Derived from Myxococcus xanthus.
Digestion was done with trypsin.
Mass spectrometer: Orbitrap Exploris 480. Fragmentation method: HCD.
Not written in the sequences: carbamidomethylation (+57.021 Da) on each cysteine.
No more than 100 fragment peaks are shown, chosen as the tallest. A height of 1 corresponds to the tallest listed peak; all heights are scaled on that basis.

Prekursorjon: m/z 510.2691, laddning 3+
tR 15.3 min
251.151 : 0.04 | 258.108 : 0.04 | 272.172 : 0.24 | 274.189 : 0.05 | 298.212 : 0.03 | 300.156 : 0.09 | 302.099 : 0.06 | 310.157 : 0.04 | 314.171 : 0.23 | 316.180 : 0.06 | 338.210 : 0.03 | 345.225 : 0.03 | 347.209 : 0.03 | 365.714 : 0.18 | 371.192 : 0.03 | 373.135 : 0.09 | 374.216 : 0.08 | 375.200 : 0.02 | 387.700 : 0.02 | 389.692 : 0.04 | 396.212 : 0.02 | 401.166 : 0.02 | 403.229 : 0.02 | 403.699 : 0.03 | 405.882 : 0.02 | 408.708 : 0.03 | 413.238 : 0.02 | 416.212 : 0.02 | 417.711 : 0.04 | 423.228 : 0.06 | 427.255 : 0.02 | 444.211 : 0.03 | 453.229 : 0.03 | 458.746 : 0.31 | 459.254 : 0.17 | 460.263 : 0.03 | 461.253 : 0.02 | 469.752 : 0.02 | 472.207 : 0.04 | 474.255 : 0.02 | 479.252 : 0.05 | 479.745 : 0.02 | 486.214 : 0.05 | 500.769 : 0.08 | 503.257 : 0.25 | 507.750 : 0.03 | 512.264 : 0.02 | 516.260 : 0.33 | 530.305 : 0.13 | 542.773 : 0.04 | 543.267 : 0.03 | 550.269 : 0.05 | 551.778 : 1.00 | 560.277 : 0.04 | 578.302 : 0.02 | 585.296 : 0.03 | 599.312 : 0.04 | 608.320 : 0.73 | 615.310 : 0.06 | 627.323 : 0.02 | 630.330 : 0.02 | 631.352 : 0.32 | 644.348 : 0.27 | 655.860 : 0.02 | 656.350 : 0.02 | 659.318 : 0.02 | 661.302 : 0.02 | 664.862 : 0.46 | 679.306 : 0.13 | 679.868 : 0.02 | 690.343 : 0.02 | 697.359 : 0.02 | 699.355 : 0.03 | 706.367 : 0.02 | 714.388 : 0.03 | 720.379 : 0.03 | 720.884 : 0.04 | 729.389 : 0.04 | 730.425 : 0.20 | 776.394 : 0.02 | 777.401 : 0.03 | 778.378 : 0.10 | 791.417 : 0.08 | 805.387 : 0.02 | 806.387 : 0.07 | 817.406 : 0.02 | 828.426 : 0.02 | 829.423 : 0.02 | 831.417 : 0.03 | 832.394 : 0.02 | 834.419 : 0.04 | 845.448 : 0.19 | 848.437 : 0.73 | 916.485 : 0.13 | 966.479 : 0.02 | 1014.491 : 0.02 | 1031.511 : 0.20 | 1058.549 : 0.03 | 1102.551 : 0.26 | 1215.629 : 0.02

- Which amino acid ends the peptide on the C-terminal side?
  The residue is arginine (R).

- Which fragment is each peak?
  internal-EQ (258.11), internal-LLA (298.21), internal-LAD (300.16), internal-DAD (302.10), b3 (314.17), y5^2 (316.18), y6^2 (365.71), internal-LADA (371.19), internal-ADAD (373.14), y3 (374.22), internal-DADV (401.17), y11^3 (405.88), internal-LLAD (413.24), y7^2 (423.23), b4 (427.26), y8^2 (458.75), y4 (503.26), y9-17^2 (507.75), y9^2 (516.26), y10-18^2 (542.77), y10-17^2 (543.27), y10^2 (551.78), b11^2 (578.30), y11-18^2 (599.31), y11^2 (608.32), y5 (631.35), y12-18^2 (655.86), y12-17^2 (656.35), y12^2 (664.86), y13-18^2 (720.38), y13-18^2 M+1 (720.88), y13^2 (729.39), y6 (730.43), y7-17 (828.43), y7 (845.45), y8 (916.49), y9-17 (1014.49), y9 (1031.51), y10 (1102.55), y11 (1215.63)

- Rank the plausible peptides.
  AELLADADVKEQAR
Probability: 99%
Alternatives: none close
Probable second peptide in the scan: AVGFNANAVR (2+, m/z 509.77): y2 (274.19), y3 (345.23), b4 (375.20), y5 (530.31), y6 (644.35), y7 (791.42), y8 (848.44)